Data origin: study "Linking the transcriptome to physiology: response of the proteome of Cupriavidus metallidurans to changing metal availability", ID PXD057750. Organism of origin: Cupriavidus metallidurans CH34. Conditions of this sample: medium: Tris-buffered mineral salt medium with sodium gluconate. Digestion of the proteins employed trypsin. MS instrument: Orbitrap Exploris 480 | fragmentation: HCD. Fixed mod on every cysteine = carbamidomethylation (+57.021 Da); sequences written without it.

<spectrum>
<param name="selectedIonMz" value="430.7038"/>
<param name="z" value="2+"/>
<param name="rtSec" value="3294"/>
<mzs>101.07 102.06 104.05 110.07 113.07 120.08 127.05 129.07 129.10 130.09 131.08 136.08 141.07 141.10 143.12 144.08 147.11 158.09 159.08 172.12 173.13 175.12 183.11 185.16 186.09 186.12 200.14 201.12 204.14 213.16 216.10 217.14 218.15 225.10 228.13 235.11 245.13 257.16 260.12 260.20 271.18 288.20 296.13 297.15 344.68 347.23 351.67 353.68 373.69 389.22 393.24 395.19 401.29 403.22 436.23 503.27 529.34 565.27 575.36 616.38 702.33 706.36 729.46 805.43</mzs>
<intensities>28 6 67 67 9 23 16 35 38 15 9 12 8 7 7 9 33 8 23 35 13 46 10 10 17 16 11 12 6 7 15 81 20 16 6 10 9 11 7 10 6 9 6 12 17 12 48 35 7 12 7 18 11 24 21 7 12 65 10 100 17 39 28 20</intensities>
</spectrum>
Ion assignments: 102.06 immonium E | 110.07 immonium H | 120.08 immonium F | 131.08 a2 | 141.07 b2-H2O | 158.09 y1-NH3 | 159.08 b2 | 175.12 y1 | 296.13 b3 | 351.67 y5(2+) | 395.19 y6(2+) | 436.23 y3 | 565.27 y4 | 702.33 y5
Peptide call: ASHENFR, probability 95%
Modified residues: none
Mass error: -0.7 ppm
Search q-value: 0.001
Protein: tRNA and rRNA cytosine-C5-methylase (sun1, Q1LJC6)
Order not shown by the fragments: N5-F6